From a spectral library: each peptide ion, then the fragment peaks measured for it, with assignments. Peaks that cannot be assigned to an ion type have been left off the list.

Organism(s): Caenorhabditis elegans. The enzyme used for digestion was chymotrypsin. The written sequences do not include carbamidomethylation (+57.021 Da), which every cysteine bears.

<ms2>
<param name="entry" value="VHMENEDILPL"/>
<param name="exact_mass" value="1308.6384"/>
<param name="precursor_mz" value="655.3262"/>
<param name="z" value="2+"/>
<masses>229.15 855.33 968.42 368.18 237.13 740.30 497.22 940.42 1081.51 838.30 611.26 269.11 211.14</masses>
<heights>100.0 40.7 19.4 16.5 12.2 6.9 5.9 5.7 4.9 4.8 3.8 3.4 3.0</heights>
<annotation>"y2" "b7" "b8" "b3" "b2" "b6" "b4" "a8" "b9" "b7-17" "b5" "internal-HM" "y2-18"</annotation>
</ms2>
ID confidence: very strong, 99%